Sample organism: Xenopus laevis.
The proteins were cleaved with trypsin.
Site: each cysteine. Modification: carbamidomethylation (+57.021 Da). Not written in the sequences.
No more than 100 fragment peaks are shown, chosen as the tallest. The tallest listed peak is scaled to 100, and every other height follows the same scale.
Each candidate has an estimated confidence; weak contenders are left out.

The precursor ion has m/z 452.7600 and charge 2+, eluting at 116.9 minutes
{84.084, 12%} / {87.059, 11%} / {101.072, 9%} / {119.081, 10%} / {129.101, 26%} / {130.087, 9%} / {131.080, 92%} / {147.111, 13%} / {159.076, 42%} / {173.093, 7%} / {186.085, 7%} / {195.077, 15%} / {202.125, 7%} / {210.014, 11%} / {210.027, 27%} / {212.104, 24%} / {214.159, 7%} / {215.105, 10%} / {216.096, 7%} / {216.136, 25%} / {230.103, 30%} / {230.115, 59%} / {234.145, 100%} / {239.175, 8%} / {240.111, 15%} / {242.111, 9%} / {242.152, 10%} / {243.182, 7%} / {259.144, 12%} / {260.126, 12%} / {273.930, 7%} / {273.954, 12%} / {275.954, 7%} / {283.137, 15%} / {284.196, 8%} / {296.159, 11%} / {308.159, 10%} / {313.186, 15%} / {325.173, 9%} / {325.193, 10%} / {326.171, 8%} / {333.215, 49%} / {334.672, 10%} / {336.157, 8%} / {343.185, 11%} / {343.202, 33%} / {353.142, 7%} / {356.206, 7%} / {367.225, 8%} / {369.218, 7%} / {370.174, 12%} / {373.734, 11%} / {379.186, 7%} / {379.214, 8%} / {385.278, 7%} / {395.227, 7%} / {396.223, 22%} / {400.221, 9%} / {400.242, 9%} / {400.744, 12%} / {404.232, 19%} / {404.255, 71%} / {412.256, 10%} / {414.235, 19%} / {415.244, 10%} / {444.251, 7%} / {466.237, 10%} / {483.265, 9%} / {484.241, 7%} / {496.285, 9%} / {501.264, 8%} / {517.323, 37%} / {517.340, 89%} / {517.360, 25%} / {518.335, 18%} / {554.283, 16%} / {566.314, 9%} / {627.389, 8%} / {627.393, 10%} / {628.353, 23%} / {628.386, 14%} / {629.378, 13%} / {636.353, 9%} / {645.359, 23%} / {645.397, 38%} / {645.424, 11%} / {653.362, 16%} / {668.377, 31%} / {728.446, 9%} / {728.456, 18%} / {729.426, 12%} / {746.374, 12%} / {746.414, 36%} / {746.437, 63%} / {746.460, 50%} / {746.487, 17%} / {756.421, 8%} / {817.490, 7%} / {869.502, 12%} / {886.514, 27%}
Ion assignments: 147.111 y1; 234.145 y2; 333.215 y3; 404.255 y4; 517.340 y5; 645.397 y6; 746.437 y7; 373.734 y7²⁺; 817.490 y8; 159.076 b2; 260.126 b3; 501.264 b5; 129.101 y1-H2O; 130.087 y1-NH3; 216.136 y2-H2O; 627.389 y6-H2O; 628.353 y6-NH3; 728.446 y7-H2O; 729.426 y7-NH3; 400.242 y8-H2O²⁺; 400.744 y8-NH3²⁺; 242.111 b3-H2O; 370.174 b4-H2O; 483.265 b5-H2O; 484.241 b5-NH3; 554.283 b6-H2O; 653.362 b7-H2O; 131.080 a2; 444.251 prec-NH3²⁺; 173.093 internal AT; 212.104 internal TQ-H2O; 214.159 internal QL-CO; 230.115 internal TQ; 242.152 internal QL; 284.196 internal LAV; 313.186 internal QLA; 325.193 internal TQL-H2O; 343.202 internal TQL; 412.256 internal QLAV; 414.235 internal ATQL; 84.084 imm(K-NH3); 101.072 imm(Q); 415.244 internal ATQL M+1; 518.335 y5 M+1
Ranked matches:
#1 SATQLAVSK (confidence 0.99)
Modified residues: none
Chemical formula: C38H69N11O14
Precursor error: +3.2 ppm
Explained intensity: 58%
Backbone bonds with an ion: 8 of 8
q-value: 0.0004
Observed mass: 903.505 Da